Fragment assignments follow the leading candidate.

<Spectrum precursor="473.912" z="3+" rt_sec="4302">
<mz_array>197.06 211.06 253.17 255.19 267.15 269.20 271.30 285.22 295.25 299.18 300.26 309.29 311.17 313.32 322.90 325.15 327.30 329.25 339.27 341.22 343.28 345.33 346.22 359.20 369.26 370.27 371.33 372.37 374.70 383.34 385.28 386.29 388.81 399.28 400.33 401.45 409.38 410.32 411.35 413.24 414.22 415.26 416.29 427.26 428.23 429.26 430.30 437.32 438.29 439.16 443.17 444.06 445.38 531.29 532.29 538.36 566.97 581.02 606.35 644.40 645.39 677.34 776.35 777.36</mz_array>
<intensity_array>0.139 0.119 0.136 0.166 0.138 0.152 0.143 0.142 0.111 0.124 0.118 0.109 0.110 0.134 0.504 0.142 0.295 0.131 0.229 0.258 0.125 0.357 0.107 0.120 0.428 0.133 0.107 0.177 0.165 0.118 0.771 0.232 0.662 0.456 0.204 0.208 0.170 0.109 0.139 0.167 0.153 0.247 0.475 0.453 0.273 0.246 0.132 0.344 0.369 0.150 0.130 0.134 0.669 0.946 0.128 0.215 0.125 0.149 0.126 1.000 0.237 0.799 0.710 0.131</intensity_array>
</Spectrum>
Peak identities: 345.33 y3+ +GLR | 416.29 y4+ +A | 531.29 y5+ +D | 644.40 y6+ +I | 322.90 y6++ | 372.37 y7++ +V | 581.02 y11++ | 606.35 b5+ | 677.34 b6+ +A | 339.27 b6++ | 776.35 b7+ +V | 388.81 b7++ | 445.38 b8++ +I | 538.36 b10++ +DA | 566.97 b11++ +G | 532.29 y5+ isotope | 645.39 y6+ isotope | 777.36 b7+ isotope
Peptide candidates:
- SD[+57.0215]FAQAVIDAGLR [40%]
- [+57.0215]-SDFAQAVIDAGLR [25%]
The doubt is over which residue is modified.
Neutral mass: 1418.714 Da

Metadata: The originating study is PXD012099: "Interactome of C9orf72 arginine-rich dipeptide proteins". The biological material was derived from Drosophila melanogaster. Sample conditions: material: brain (adult neurons); genotype: elavGS-driven polyGR (90-100 repeats) with GSTAP tag; treatment: bait: polyGR; extract: tandem affinity purification (GSTAP). The protein sample was treated with trypsin for digestion. Peptides were fragmented with CID and the spectra were recorded on LTQ Orbitrap Velos. Expect fragment mass errors of up to 0.5 m/z.